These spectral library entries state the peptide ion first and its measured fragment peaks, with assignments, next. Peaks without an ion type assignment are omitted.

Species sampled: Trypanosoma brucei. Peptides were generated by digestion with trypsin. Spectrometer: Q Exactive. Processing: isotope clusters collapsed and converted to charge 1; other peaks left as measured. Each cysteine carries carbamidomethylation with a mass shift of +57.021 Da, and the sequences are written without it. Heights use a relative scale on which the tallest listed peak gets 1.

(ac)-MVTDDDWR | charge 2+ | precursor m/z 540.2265
1. 104.053, 0.123 imm. M
2. 146.064, 0.193 a1
3. 159.092, 0.100 imm. W
4. 173.129, 0.150 VT-CO internal
5. 174.059, 0.115 b1
6. 175.119, 0.253 y1
7. 201.124, 0.163 VT internal
8. 217.082, 0.040 TD internal
9. 273.127, 0.057 b2
10. 361.199, 1.000 y2
11. 476.224, 0.114 y3
12. 591.251, 0.154 y4
13. 706.279, 0.394 y5
14. 807.328, 0.738 y6
15. 906.400, 0.143 y7
Chance of being right: 0.99

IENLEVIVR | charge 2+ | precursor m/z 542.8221
1. 102.056, 0.105 imm. E
2. 175.119, 0.370 y1
3. 200.140, 0.117 NL-CO internal
4. 215.140, 0.495 a2
5. 228.134, 0.081 NL internal
6. 243.134, 0.359 b2
7. 244.092, 0.062 EN internal
8. 274.188, 0.077 y2
9. 357.178, 0.230 b3
10. 387.272, 0.131 y3
11. 486.342, 0.292 y4
12. 615.384, 0.498 y5
13. 728.469, 0.239 y6
14. 825.491, 0.147 y7-NH3
15. 842.511, 1.000 y7
16. 954.535, 0.084 y8-NH3
17. 971.555, 0.386 y8
Chance of being right: 0.99

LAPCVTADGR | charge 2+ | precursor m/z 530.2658
1. 157.134, 0.134 a2
2. 175.119, 0.260 y1
3. 185.129, 0.103 b2
4. 232.140, 0.289 y2
5. 519.253, 0.372 y5
6. 618.321, 0.457 y6
7. 778.351, 0.407 y7
8. 875.404, 1.000 y8
Chance of being right: 0.99

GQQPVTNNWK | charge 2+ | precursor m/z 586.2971
1. 101.072, 0.366 imm. Q
2. 129.103, 0.246 y1-H2O
3. 130.087, 0.056 y1-NH3
4. 147.113, 0.128 y1
5. 169.061, 0.232 b2-NH3
6. 186.088, 0.469 b2
7. 297.121, 0.160 b3-NH3
8. 314.146, 0.094 b3
9. 447.235, 0.060 y3
10. 526.264, 0.051 PVTNN internal
11. 561.279, 0.082 y4
12. 662.328, 0.260 y5
13. 761.399, 0.081 y6
14. 841.420, 0.125 y7-NH3
15. 858.449, 1.000 y7
16. 968.498, 0.295 y8-H2O
17. 969.479, 0.130 y8-NH3
18. 986.503, 0.091 y8
Chance of being right: 0.99